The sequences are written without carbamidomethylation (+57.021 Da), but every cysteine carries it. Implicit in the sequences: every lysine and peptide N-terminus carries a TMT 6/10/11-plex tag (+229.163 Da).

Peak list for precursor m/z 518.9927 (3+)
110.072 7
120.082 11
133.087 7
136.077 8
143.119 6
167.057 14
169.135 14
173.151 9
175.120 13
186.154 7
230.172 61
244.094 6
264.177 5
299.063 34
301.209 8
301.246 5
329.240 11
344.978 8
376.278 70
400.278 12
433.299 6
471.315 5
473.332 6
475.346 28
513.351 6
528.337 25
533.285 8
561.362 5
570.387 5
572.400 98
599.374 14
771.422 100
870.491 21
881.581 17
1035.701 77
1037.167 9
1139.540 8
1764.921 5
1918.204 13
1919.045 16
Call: VAQAGDVLPVK
Posterior probability: 0.99
Theoretical neutral mass: 1553.9547 Da; Bond coverage: 9 of 10; Protein match: Dihydrolipoyllysine-residue acetyltransferase component of acetoin cleaving system (acoC, P27747); Residues: 67-77; Observed mass: 1553.956 Da; Stretches of unproven order: G5-D6
Peak labels:
230.172: whole tag
244.094: AGD internal
301.246: a1
329.240: b1
376.278: y1
400.278: b2
475.346: y2
528.337: b3
572.400: y3
599.374: b4
771.422: b6
870.491: b7

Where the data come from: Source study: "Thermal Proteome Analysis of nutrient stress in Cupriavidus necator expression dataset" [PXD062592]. The analysed material came from Cupriavidus necator H16. Sample details: strain: H16; material: cells. The digesting enzyme was trypsin. Spectra from Q Exactive. Charge deconvolution was applied to those fragments whose charge was readable.